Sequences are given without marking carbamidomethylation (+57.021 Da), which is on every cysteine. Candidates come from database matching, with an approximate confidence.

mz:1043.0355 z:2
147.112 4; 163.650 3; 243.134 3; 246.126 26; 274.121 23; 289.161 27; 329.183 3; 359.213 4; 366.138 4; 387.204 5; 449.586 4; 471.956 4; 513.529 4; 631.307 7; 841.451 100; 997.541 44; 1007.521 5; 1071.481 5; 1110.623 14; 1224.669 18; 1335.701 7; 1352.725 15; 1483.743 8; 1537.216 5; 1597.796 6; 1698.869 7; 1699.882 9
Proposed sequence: CIITNMQNLGVPIVQDGGR (high, 99%)
Chemical formula: C87H149N27O28S2 | Bonds covered: 10 of 18 | Source protein: STXBP1 (MEDL_53419, A0A8S3UIT7)
Fragment matches: 246.126 is a2; 274.121 is b2; 289.161 is y3; 329.183 is internal-ITN; 359.213 is a3; 387.204 is b3; 631.307 is y6; 841.451 is y8; 997.541 is y10; 1110.623 is y11; 1224.669 is y12; 1335.701 is y13-NH3; 1352.725 is y13; 1597.796 is y15; 1698.869 is y16; 1699.882 is y16 iso1

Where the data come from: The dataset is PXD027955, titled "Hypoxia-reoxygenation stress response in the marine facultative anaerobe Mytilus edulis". The analysed material came from Mytilus edulis. Sample details: material: digestive gland mitochondria; extract: phosphoprotein enrichment; treatment: hypoxia-reoxygenation (10 min anoxia, 15 min reoxygenation). The protease used was trypsin. The instrument in this experiment was Q Exactive.